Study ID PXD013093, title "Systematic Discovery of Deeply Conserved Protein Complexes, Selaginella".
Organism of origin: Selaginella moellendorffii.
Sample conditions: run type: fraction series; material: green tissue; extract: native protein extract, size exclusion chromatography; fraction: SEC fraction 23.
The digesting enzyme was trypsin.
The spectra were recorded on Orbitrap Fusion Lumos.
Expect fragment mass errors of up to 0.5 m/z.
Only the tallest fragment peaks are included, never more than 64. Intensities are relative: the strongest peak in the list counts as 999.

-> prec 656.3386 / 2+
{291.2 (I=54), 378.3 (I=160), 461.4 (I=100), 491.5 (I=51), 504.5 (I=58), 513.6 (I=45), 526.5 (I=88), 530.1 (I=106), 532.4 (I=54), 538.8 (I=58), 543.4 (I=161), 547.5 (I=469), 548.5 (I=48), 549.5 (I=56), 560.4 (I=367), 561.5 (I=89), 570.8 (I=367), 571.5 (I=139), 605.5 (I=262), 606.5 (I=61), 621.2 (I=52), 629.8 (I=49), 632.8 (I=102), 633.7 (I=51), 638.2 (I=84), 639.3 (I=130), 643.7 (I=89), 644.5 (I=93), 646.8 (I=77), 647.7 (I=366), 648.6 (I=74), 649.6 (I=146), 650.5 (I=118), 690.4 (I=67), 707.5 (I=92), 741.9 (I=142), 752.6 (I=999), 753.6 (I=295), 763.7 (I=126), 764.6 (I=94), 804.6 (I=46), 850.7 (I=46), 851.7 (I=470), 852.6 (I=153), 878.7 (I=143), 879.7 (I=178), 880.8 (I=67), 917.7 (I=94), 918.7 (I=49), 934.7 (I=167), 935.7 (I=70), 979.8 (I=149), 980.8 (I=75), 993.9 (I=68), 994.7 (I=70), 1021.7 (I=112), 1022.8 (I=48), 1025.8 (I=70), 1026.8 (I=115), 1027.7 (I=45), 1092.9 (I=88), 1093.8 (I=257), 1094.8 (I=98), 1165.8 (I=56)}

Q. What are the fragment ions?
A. [(378.3, "y4"), (491.5, "y5 +I"), (605.5, "y6 +N"), (752.6, "y7 +F"), (851.7, "y8 +V"), (979.8, "y9 +Q"), (1093.8, "y10 +N"), (547.5, "y10²⁺"), (621.2, "y11²⁺ +F"), (461.4, "b4"), (560.4, "b5 +V"), (707.5, "b6 +F"), (934.7, "b8 +NI"), (1021.7, "b9 +S"), (1165.8, "b11 +GS"), (543.4, "b5-NH3"), (690.4, "b6-NH3"), (804.6, "b7-NH3"), (917.7, "b8-NH3"), (532.4, "a5"), (647.7, "prec-H2O²⁺"), (561.5, "b5 M+1"), (606.5, "y6 M+1"), (753.6, "y7 M+1"), (852.6, "y8 M+1"), (918.7, "b8-NH3 M+1"), (935.7, "b8 M+1"), (980.8, "y9 M+1"), (1022.8, "b9 M+1"), (1094.8, "y10 M+1")]

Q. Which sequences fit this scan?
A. AFNQVFNISGSK
How sure: 99%

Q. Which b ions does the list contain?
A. b4, b5, b6, b8, b9 and b11.

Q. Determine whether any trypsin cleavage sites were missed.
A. None were missed.

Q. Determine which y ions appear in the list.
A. y4, y5, y6, y7, y8, y9, y10 and y11.

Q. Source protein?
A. NAD-dependent epimerase/dehydratase domain-containing protein (SELMODRAFT_228849, D8SGL9), residues 257 to 268; the same sequence is also encoded elsewhere (other genes: 1).